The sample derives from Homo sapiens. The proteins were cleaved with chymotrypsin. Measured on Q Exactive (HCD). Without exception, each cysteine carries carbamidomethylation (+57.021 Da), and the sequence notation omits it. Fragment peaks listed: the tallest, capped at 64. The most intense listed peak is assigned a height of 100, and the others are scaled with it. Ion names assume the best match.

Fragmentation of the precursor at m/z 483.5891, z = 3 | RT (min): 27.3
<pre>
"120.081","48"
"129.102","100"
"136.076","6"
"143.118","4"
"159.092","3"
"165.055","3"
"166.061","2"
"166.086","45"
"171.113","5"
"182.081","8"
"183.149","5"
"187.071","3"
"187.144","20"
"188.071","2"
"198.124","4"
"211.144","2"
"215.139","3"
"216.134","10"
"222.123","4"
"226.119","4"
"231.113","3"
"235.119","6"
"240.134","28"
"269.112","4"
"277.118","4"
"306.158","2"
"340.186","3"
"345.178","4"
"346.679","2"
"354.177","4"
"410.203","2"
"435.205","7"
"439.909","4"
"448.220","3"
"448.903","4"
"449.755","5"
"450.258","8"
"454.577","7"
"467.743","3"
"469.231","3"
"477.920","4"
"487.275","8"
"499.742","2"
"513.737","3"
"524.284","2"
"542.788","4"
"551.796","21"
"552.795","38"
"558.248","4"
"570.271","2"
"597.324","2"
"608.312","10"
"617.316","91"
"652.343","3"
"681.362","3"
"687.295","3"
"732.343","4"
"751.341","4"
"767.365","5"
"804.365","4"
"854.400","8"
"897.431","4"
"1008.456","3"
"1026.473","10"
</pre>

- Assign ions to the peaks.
  198.12 -> b2-H2O, 216.13 -> b2, 306.16 -> y2, 345.18 -> b3, 346.68 -> y5++, 435.21 -> y3, 454.58 -> y11+++, 467.74 -> y7++, 524.28 -> y8++, 552.80 -> y9++, 608.31 -> y10-H2O++, 617.32 -> y10++, 681.36 -> y11++, 804.37 -> y6-NH3

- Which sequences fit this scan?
  SKEGLIERTERM [99%]